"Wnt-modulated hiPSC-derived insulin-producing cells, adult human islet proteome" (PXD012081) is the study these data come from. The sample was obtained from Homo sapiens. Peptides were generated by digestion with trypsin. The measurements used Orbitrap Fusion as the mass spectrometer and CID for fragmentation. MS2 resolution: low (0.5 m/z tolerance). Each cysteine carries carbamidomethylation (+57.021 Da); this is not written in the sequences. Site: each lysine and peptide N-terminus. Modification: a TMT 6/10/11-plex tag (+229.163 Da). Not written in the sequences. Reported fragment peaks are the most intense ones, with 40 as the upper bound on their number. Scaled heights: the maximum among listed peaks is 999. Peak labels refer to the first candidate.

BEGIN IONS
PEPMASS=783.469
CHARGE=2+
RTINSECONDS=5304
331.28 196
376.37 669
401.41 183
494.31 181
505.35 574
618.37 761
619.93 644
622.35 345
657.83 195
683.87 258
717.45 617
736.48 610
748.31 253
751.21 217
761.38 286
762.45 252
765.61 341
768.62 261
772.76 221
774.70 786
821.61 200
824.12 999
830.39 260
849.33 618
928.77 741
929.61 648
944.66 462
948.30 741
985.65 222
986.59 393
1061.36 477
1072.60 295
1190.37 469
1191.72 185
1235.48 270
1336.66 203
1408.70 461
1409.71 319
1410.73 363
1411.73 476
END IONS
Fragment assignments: 376.37 is y1; 505.35 is y2; 618.37 is y3; 717.45 is y4; 830.39 is y5; 944.66 is y6; 1072.60 is y7; 1235.48 is y8; 331.28 is b1; 494.31 is b2; 622.35 is b3; 736.48 is b4; 849.33 is b5; 948.30 is b6; 1061.36 is b7; 774.70 is precursor-H2O++
Interpretation: TYQNLVIEK 99%
Modifications: only the fixed ones
Formula: C66[13C]8H122N14[15N]2O20
Monoisotopic mass: 1564.9230 Da
Explained intensity: 47%
Protein: Kinetochore-associated protein 1 (KNTC1, P50748)
Organism: Homo sapiens
Neutral mass: 1564.923 Da
Order not fixed by the main ion series: none